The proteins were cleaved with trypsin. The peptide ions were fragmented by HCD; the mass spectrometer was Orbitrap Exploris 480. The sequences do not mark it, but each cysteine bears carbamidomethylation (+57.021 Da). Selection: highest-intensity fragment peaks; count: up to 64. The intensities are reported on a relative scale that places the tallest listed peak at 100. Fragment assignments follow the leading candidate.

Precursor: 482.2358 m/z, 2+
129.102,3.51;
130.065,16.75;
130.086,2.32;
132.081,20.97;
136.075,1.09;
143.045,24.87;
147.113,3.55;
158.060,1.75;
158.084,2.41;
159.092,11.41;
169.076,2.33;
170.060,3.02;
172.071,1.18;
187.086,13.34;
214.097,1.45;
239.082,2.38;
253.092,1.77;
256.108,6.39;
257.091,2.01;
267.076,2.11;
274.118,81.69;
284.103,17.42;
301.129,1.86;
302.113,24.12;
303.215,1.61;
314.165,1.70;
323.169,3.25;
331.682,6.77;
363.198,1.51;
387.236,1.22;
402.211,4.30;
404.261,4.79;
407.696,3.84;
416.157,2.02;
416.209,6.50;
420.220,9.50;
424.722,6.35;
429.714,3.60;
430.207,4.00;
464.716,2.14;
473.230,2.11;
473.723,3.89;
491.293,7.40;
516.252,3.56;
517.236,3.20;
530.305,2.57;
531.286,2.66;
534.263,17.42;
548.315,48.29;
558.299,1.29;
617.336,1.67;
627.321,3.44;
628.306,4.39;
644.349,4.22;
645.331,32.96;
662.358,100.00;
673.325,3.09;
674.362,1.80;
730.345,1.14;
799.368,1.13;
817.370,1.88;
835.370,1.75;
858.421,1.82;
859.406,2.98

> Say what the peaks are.
129.102,y1-H2O
130.086,y1-NH3
147.113,y1
159.092,imm(W)
172.071,int(NG)
274.118,a2
284.103,b2-H2O
301.129,int(WN)
302.113,b2
303.215,y2
323.169,y6-NH3++
331.682,y6++
387.236,y3-NH3
402.211,int(GSTR)
404.261,y3
416.157,b3
416.209,y7-NH3++
424.722,y7++
473.230,parent-H2O++
473.723,parent-NH3++
491.293,y4
530.305,y5-H2O
531.286,y5-NH3
548.315,y5
644.349,y6-H2O
645.331,y6-NH3
662.358,y6

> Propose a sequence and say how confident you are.
#1 DWNGSTRK, confident

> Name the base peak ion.
At m/z 662.358: y6, corresponding to the last 6 residues (NGSTRK), charge 1+.

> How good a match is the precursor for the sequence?
Theoretical m/z = 482.2358, thus error = +0.1 ppm.

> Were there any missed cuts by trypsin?
Missed after R7; count 1.

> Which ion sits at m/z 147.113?
m/z 147.113, ion y1, the last residue (K), charge 1+.